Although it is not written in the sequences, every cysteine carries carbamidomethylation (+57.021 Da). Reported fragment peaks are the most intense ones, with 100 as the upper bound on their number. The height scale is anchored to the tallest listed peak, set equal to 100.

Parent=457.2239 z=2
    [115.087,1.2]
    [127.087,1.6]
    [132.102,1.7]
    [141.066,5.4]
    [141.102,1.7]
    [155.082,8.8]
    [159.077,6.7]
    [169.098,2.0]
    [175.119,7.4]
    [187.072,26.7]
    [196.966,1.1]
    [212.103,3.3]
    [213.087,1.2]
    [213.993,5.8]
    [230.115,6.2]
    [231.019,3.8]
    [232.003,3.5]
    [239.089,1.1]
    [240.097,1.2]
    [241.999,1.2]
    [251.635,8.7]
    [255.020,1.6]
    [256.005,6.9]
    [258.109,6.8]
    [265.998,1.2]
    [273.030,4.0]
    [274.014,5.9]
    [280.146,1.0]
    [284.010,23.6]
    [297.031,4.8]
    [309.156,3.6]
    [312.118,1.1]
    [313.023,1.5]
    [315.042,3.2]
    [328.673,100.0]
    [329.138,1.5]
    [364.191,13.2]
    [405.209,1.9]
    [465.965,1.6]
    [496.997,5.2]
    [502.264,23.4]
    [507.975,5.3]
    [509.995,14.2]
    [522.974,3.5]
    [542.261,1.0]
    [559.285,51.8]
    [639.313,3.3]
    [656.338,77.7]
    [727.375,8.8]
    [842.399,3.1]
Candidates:
1. ADAPGPTER (99%)
Error: +3.4 ppm; Share of listed intensity explained: 75%; Bond coverage: 7 of 8; Protein match: Homer protein homolog 3 (HOMER3, Q9NSC5); Species: Homo sapiens; Neutral mass: 912.433 Da; Stretches of unproven order: T7-E8
Assignments: 127.087 [internal-PG-CO], 141.102 [internal-AP-CO], 155.082 [internal-PG], 159.077 [a(2)], 169.098 [internal-AP], 175.119 [y(1)], 187.072 [b(2)], 230.115 [a(3)], 240.097 [b(3)-H2O], 251.635 [y(4) 2+], 258.109 [b(3)], 280.146 [y(5) 2+], 328.673 [y(6) 2+], 364.191 [y(7) 2+], 405.209 [y(3)], 502.264 [y(4)], 542.261 [y(5)-NH3], 559.285 [y(5)], 639.313 [y(6)-NH3], 656.338 [y(6)], 727.375 [y(7)], 842.399 [y(8)]

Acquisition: Taxonomy: Homo sapiens. Peptides were fragmented with HCD.